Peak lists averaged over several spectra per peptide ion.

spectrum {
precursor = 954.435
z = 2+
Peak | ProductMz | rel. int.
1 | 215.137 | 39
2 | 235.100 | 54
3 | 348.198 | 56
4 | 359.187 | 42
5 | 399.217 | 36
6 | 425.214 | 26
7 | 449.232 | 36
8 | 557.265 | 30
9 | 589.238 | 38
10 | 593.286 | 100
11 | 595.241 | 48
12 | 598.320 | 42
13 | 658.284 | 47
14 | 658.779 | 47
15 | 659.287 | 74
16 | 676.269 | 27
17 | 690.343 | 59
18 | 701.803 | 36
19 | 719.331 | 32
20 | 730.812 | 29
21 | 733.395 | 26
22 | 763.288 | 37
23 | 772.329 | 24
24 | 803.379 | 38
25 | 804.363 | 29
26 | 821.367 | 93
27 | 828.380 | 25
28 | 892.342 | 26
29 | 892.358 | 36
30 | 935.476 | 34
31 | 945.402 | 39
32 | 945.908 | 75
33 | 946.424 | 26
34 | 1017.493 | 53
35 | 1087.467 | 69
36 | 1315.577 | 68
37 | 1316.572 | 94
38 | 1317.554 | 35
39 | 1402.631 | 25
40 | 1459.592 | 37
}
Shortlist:
* SFLTGSPMPVQSSTHSNM, probability 0.99
Mods: none
Calculated monoisotopic mass: 1906.8553 Da
Explained intensity: 79%
Bonds covered: 11 of 17
Explained peaks: internal LT (215.137), b2 (235.100), b3 (348.198), internal LTGS (359.187), internal PMPV (425.214), b4 (449.232), y5 (589.238), b6 (593.286), y12^2+ (658.284), y12^2+ isotope (658.779), y12^2+ 2nd isotope (659.287), y6 (676.269), b7 (690.343), y13^2+ (701.803), y7 (763.288), y15-NH3^2+ (772.329), b8-H2O (803.379), b8 (821.367), y16-H2O^2+ (828.380), p-H2O^2+ (945.402), p-NH3^2+ (945.908), p-NH3^2+ isotope (946.424), b10 (1017.493), y10 (1087.467), y12 (1315.577), y12 isotope (1316.572), y12 2nd isotope (1317.554), y13 (1402.631), y14 (1459.592)

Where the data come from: The specimen is from Zea mays. How were the ions fragmented? By CID.